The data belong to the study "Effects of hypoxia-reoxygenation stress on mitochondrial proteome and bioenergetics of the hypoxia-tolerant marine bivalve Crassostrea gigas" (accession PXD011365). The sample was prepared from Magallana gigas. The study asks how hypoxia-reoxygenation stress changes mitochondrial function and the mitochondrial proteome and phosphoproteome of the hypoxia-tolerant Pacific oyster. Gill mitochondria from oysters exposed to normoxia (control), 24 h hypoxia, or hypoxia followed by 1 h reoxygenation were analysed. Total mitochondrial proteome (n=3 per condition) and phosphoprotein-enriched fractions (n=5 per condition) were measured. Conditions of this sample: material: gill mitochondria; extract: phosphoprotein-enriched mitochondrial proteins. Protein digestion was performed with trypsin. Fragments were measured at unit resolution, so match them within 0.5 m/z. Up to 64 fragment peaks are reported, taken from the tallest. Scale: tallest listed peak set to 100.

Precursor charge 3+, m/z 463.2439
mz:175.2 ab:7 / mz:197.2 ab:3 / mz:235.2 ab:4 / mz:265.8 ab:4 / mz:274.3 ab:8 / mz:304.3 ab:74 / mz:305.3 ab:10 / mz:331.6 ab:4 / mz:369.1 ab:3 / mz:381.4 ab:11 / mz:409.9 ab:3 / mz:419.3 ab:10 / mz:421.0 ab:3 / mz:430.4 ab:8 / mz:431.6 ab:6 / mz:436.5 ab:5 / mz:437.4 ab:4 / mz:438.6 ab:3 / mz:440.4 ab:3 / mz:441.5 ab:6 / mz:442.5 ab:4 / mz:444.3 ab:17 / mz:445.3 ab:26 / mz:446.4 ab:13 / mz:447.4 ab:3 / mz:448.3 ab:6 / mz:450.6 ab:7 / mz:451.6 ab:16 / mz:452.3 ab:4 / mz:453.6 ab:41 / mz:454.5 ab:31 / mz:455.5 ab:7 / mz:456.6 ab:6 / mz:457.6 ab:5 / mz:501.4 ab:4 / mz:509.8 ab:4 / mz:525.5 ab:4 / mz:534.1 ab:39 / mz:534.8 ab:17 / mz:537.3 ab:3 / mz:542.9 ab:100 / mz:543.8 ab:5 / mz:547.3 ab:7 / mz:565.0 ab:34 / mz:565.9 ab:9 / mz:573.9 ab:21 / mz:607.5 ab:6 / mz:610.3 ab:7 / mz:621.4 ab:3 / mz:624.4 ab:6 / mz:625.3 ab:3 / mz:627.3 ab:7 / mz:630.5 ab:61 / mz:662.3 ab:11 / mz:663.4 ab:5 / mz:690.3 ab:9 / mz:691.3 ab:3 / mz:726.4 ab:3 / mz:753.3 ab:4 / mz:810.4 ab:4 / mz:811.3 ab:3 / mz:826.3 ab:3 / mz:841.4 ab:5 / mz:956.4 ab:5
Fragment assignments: y1+ +R (175.2); y2+ +E (304.3); y3+ +D (419.3); y4+ +K (547.3); y5+ +D (662.3); y6++ +V (381.4); y8++ +QE (509.8); y9++ +Q (573.9); y10++ +I (630.5); b5+ (627.3); b6+ +V (726.4); b7+ +D (841.4); b9++ +KD (542.9); b10++ +E (607.5); y9-H2O++ (565.0); y5+ M+1 (663.4)
Candidates, best first:
- KIQQEVDKDER (firm, 99%)
Calculated monoisotopic mass: 1386.7103 Da | Cleavages seen: 9 of 10 | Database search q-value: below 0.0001 | Observed mass: 1386.710 Da | Residues the ladder does not order: Q4-E5